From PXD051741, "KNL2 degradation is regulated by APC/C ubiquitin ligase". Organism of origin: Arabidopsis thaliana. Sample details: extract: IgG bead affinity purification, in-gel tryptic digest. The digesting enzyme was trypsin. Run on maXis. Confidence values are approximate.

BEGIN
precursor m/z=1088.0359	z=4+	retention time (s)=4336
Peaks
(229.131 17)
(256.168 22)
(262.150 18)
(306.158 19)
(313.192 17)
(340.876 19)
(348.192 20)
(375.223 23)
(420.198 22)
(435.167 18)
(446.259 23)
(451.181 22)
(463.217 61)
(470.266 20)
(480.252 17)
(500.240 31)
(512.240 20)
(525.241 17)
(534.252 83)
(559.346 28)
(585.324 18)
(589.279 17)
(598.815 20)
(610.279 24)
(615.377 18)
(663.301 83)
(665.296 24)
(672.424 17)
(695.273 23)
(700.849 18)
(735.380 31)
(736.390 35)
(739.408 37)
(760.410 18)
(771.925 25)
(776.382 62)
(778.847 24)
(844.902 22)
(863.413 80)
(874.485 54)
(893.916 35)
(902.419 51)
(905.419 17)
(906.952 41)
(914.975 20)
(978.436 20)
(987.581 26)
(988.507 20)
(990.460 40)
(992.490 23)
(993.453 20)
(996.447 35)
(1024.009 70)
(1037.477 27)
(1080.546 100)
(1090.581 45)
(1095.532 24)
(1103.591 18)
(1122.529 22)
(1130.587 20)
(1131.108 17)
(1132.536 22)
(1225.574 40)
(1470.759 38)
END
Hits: {"ALYDAELSQMQTHISDTSVVLSMDNNRNLDLDSIIAEVK": 0.99}
Error: -1.3 ppm; Intensity explained: 49%; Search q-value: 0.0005; Stretches of unproven order: A1-Y3, Q9-M10, Q11-S15, T17-S18, S22-M23, D24-D30, D32-S33, E37-K39
Marked peaks:
348.192 → b3
375.223 → y3
446.259 → y4
463.217 → b4
534.252 → b5
559.346 → y5
663.301 → b6
672.424 → y6
776.382 → b7
844.902 → b15²⁺
863.413 → b8
874.485 → y8
893.916 → b16-NH3²⁺
902.419 → b16²⁺
914.975 → y16²⁺
987.581 → y9
996.447 → b18²⁺
1024.009 → y18²⁺
1037.477 → b19-NH3²⁺
1080.546 → y19²⁺
1095.532 → b20²⁺
1122.529 → b10